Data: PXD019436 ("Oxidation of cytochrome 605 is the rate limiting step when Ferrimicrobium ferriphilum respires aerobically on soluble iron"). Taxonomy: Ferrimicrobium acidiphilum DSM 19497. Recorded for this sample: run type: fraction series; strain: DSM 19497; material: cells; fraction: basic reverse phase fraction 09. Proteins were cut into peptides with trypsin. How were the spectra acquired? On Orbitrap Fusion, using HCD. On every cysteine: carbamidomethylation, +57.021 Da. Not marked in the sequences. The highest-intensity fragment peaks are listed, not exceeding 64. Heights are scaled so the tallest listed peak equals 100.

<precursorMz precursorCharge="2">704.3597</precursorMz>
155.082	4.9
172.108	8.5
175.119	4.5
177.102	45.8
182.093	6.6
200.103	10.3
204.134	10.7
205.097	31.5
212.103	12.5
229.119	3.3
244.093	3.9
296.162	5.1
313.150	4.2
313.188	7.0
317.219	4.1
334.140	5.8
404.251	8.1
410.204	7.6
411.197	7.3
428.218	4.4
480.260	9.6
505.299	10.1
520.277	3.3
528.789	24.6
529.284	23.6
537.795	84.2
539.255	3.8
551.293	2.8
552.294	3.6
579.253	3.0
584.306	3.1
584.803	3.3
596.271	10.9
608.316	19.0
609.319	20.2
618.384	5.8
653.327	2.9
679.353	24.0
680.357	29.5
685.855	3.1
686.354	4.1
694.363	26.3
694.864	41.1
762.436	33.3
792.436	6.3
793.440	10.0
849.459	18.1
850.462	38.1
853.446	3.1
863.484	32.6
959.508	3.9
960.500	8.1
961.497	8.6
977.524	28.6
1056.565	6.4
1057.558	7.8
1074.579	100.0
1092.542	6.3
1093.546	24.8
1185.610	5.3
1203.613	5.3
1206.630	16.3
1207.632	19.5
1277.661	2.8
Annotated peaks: 204.134 y2, 317.219 y3, 404.251 y4, 505.299 y5, 618.384 y6, 762.436 y8, 863.484 y9, 977.524 y10, 1074.579 y11, 537.795 y11++, 1203.613 y12, 205.097 b2, 334.140 b3, 959.508 y10-H2O, 960.500 y10-NH3, 480.260 y10-H2O++, 1056.565 y11-H2O, 1057.558 y11-NH3, 528.789 y11-H2O++, 529.284 y11-NH3++, 1185.610 y12-H2O, 177.102 a2, 212.103 internal-PN, 313.150 internal-PNT, 961.497 y10-NH3 isotope
Peptide: GFEPNTGSLTSLGK
How sure: 99%
Alternative assignments: none
Theoretical neutral mass: 1406.7042 Da
Share of listed intensity explained: 55%
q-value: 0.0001
Source protein: Putative 2-aminoethylphosphonate-binding periplasmic protein (phnS, A0A0D8FUI5)
Protein's organism: Ferrimicrobium acidiphilum
Residues whose order the peaks leave open: G1-F2, G7-S8, G13-K14
Probably mixed in: QALDQGLAGASAFR (2+), giving 175.119 y1, 200.103 b2, 313.188 b3, 428.218 b4, 551.293 y5, 608.316 y6, 679.353 y7, 792.436 y8, 849.459 y9, 1092.542 y11